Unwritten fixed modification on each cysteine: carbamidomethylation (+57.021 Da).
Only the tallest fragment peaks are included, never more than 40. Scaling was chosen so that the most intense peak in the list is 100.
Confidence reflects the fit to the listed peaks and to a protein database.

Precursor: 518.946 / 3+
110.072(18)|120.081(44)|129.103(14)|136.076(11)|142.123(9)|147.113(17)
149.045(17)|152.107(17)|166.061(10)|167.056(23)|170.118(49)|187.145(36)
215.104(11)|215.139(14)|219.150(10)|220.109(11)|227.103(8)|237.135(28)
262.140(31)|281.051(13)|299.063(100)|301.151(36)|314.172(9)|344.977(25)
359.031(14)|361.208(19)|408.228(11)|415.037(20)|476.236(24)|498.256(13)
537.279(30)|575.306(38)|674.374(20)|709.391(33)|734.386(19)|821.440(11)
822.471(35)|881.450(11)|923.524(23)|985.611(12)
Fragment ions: y1 +K at 147.113, y2 +D at 262.140, y3 +V at 361.208, y4 +D at 476.236, y5 +V at 575.306, y6 +V at 674.374, y7 +F at 821.440, b2 +VH at 237.135, b6 at 734.386, b7 +F at 881.450, y1-H2O at 129.103, internal VVD at 314.172, internal PEGK(hib) at 498.256, Imm-H at 110.072, Imm-F at 120.081
Putative peptide: VHPEGK(hib)FVVDVDK, probability 0.90
Formula: C71H111N17O22
Calculated monoisotopic mass: 1553.8090 Da
Cleavages seen: 8 of 12
Protein match: 26S proteasome regulatory subunit 8 (Psmc5, P62196)
Residues the ladder does not order: V1-H2, P3-K6

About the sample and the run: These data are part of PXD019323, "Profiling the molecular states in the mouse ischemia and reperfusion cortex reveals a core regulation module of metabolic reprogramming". Derived from Mus musculus. The protease used was trypsin. Setup: Q Exactive Plus, HCD.